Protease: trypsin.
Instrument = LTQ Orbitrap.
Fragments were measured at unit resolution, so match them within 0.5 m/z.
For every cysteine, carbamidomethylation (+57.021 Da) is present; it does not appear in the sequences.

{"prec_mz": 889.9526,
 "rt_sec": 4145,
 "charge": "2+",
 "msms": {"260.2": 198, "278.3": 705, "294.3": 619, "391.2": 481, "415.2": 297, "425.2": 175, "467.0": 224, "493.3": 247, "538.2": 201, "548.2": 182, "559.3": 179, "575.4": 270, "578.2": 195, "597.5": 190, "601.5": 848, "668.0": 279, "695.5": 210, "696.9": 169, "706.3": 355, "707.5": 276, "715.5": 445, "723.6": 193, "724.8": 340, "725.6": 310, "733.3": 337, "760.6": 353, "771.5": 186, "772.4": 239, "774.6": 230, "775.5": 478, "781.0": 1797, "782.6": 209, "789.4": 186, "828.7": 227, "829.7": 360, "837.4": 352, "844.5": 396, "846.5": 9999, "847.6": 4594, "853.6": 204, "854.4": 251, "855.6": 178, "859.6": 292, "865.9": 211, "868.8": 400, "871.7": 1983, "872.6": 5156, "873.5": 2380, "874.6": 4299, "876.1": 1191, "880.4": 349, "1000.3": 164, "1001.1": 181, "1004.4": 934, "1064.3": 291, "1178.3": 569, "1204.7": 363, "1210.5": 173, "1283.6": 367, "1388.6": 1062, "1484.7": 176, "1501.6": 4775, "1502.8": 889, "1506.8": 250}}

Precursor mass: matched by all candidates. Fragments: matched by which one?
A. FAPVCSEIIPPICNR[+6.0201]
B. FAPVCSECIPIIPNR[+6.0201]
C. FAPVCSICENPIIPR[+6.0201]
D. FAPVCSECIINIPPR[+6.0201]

Candidate C. Looking at matched b and y ions, we get 6 for A, 9 for B, 16 for C and 10 for D.

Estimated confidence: secure
Assigned peaks:
  1501.6 b13
  781.0 y13 2+
  1388.6 b12
  1004.4 y8
  1502.8 b13 isotope
  601.5 y5
  278.3 y2
  391.2 y3
  775.5 b7
  715.5 y6
  844.5 y7
  1204.7 y10
  415.2 b4
  1064.3 b9
  575.4 b5
  260.2 y2-H2O